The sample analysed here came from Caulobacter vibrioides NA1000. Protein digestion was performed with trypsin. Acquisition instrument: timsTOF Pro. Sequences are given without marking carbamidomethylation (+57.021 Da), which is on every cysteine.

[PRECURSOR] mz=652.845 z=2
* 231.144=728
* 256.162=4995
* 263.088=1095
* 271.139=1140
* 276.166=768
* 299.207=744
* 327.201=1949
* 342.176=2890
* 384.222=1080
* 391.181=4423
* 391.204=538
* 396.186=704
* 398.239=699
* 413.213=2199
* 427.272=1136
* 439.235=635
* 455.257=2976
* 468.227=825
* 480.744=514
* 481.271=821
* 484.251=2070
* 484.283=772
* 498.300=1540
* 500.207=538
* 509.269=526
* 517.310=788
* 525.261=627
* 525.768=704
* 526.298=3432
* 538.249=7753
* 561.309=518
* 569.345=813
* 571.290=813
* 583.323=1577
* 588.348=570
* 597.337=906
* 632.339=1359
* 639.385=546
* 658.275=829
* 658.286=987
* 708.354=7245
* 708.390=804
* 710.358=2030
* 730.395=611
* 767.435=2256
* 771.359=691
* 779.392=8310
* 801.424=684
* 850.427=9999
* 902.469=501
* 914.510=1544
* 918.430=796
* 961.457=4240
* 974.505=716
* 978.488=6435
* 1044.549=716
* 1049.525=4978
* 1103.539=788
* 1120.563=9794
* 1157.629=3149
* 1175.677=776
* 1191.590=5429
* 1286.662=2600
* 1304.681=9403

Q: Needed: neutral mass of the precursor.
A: 1303.675 Da, found by subtracting 1.00728 from the m/z and multiplying the difference by 2.

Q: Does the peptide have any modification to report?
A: None to report.

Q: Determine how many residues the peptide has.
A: 13 residues long.

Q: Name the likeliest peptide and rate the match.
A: IAAAQAAGLFKDE
Est. probability: 99%

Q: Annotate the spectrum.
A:
- b3, 256.162
- y2, 263.088
- AAQ internal, 271.139
- a4, 299.207
- b4, 327.201
- AAAQ internal, 342.176
- y3, 391.181
- b5, 455.257
- y9-H2O++, 480.744
- a6, 498.300
- b6-NH3, 509.269
- y10++, 525.261
- b6, 526.298
- y4, 538.249
- b7, 597.337
- y6, 708.354
- b9, 767.435
- y7, 779.392
- y8, 850.427
- b10, 914.510
- y9-NH3, 961.457
- y9, 978.488
- y10, 1049.525
- y11-NH3, 1103.539
- y11, 1120.563
- b12, 1157.629
- y12, 1191.590
- parent, 1304.681

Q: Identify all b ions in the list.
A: b3, b4, b5, b6, b7, b9, b10 and b12.

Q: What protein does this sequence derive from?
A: acetyl-CoA C-acyltransferase (CCNA_03575, A0A0H3CFB3), residues 179 to 191.